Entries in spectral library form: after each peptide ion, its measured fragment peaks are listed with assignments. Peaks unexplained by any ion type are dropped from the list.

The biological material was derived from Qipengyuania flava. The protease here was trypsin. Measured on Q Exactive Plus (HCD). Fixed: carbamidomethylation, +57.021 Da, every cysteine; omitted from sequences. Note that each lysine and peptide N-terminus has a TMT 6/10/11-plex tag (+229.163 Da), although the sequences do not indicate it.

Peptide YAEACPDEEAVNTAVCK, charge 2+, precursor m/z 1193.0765
1992.919 | 7 y16
1849.858 | 7 b15
1792.849 | 10 y14
1721.798 | 15 y13
1578.675 | 7 b12
1561.769 | 45 y12
1543.761 | 3 y12-H2O
1464.652 | 22 b11
1365.576 | 20 b10
1349.691 | 23 y10
1294.547 | 17 b9
1220.652 | 9 y9
1184.568 | 35 precursor-NH3^2
1184.074 | 19 precursor-H2O^2
1165.498 | 10 b8
1091.606 | 19 y8
1036.459 | 36 b7
1020.576 | 14 y7
921.499 | 44 y6
824.379 | 85 b5
807.461 | 21 y5
796.383 | 39 a5
706.409 | 29 y4
664.349 | 65 b4
635.372 | 39 y3
593.312 | 93 b3
565.317 | 16 a3
542.211 | 7 PDEEA internal
536.304 | 86 y2
464.269 | 37 b2
436.272 | 10 a2
393.232 | 55 b1
376.276 | 40 y1
365.237 | 24 a1
342.131 | 6 PDE internal
230.170 | 100 cleaved tag
213.086 | 3 PD internal
201.087 | 3 AE internal
Estimated probability: 0.99

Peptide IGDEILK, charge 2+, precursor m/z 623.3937
903.539 | 6 y6
828.505 | 6 y5-H2O
731.482 | 8 y4
644.345 | 5 b4
602.444 | 10 y3
515.308 | 25 b3
489.359 | 16 y2
400.272 | 11 b2
376.275 | 29 y1
343.253 | 11 b1
315.258 | 8 a1
230.170 | 100 cleaved tag
Estimated probability: 0.99

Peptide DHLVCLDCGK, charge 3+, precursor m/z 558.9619
708.352 | 17 y4
595.340 | 18 b3
593.326 | 17 y3
482.255 | 26 b2
433.298 | 20 y2
376.275 | 57 y1
345.196 | 14 b1
298.173 | 13 b3^2
230.170 | 100 cleaved tag
110.071 | 59 immonium H
Estimated probability: 0.99

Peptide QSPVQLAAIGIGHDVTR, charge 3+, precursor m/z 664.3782
1222.683 | 9 y12
1109.603 | 24 y11
1038.567 | 37 y10
1024.599 | 21 b8
967.529 | 31 y9
953.559 | 14 b7
882.521 | 15 b6
854.444 | 91 y8
797.423 | 17 y7
769.439 | 100 b5
684.340 | 50 y6
641.381 | 58 b4
627.319 | 13 y5
490.259 | 11 y4
484.268 | 8 y9^2
445.260 | 37 b2
427.725 | 15 y8^2
427.253 | 7 b2-H2O
375.234 | 24 y3
358.228 | 11 b1
342.674 | 11 y6^2
242.149 | 9 QL internal
230.170 | 53 cleaved tag
185.128 | 9 LA internal
175.119 | 40 y1
158.092 | 12 y1-NH3
157.134 | 9 LA-CO internal
110.071 | 17 immonium H
101.071 | 31 immonium Q
Estimated probability: 0.99